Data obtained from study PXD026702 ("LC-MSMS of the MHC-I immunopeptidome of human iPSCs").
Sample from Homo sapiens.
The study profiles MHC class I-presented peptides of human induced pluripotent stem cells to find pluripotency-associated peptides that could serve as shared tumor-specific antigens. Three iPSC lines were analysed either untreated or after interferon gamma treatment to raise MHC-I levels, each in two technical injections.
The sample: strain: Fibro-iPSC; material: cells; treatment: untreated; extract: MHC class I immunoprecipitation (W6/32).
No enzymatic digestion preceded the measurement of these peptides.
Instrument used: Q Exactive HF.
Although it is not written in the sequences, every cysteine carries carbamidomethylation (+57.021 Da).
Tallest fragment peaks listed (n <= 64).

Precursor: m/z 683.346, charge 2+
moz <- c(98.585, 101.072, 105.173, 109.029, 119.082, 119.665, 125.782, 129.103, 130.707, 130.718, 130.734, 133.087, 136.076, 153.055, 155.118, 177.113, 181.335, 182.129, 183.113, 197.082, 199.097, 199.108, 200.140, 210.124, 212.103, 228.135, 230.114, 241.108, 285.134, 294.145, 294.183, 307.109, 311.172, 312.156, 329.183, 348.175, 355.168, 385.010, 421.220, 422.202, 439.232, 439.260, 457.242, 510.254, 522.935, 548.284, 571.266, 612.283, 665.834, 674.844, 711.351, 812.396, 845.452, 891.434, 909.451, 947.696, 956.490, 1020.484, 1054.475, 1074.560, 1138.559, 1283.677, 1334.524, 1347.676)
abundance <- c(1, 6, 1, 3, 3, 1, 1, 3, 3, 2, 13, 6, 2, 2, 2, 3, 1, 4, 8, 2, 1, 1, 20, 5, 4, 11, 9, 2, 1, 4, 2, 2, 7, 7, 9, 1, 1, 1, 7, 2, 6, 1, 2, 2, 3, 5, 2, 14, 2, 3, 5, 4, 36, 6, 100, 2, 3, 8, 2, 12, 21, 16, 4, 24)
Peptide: QVTQPTVGM(+15.99)NFK
Reliability: high
PTMs: oxidation on M9; Formula: C59H96N16O19S; Intensity explained: 68%; Bond coverage: 7 of 11; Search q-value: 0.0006; Protein: Small ribosomal subunit protein eS17 (RPS17, P08708); Species: Homo sapiens; Residues the ladder does not order: Q1-V2, G8-N10, F11-K12
Peak annotations: 294.183 = y2, 612.283 = y5, 711.351 = y6, 812.396 = y7, 909.451 = y8, 1138.559 = y10, 228.135 = b2, 329.183 = b3, 457.242 = b4, 129.103 = y1-H2O, 548.284 = y5-CH4SO, 845.452 = y8-CH4SO, 891.434 = y8-H2O, 1020.484 = y9-NH3, 510.254 = y9-H2O 2+, 1074.560 = y10-CH4SO, 210.124 = b2-H2O, 311.172 = b3-H2O, 312.156 = b3-NH3, 439.232 = b4-H2O, 101.072 = a1, 200.140 = a2, 199.108 = int PT, 212.103 = int TQ-H2O, 230.114 = int TQ